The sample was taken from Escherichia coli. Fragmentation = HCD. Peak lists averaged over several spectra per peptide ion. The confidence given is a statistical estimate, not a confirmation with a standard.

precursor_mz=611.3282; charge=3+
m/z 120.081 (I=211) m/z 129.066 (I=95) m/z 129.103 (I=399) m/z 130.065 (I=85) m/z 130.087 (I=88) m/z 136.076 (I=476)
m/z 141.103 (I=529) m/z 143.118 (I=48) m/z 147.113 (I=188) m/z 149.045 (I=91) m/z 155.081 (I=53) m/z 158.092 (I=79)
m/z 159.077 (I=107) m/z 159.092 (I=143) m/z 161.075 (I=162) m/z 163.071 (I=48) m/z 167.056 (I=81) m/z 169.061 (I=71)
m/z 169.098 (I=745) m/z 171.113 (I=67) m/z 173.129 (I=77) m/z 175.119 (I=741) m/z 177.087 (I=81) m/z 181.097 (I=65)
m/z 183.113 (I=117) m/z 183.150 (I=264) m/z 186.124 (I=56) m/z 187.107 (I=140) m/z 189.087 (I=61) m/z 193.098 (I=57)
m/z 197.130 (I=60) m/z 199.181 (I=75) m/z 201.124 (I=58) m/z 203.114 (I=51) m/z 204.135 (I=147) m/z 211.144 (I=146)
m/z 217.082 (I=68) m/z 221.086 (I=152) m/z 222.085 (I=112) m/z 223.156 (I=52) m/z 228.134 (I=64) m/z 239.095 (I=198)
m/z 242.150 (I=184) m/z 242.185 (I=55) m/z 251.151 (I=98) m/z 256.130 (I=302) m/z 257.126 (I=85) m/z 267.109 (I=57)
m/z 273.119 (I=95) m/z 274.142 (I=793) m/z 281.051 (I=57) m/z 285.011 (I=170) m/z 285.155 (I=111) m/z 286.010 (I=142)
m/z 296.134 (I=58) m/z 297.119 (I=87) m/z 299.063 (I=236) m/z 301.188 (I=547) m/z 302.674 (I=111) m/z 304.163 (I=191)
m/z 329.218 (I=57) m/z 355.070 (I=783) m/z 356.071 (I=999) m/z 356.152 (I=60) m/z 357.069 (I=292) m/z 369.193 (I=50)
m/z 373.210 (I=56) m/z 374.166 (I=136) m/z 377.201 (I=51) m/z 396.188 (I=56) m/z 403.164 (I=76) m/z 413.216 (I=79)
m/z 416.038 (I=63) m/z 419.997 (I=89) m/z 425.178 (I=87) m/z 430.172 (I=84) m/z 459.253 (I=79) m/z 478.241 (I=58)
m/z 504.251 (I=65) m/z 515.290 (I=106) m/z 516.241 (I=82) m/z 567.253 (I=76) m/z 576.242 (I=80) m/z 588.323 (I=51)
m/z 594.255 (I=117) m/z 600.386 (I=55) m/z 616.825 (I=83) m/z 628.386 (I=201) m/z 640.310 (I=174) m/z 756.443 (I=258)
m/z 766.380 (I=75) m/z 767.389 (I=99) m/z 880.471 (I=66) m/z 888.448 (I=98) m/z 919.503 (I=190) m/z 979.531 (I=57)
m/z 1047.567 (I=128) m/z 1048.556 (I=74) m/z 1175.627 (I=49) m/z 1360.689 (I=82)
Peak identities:
136.076 imm Y
159.077 y2-H2O
159.092 imm W
177.087 y2
242.185 b2
256.130 y3-H2O
274.142 y3
285.155 int GQV
329.218 b3
373.210 y4
413.216 int QGQV
515.290 b4
588.323 b9++
600.386 a5
616.825 b10++
628.386 b5
756.443 b6
919.503 b7
1047.567 b8
1048.556 b8 13C
1175.627 b9
1360.689 b11
Best match: KLSWLQYQQGQVVPAS (confidence 0.99)
Mods: none
Chemical formula: C84H130N22O24
Calculated mass: 1830.9628 Da
Bond coverage: 13 of 15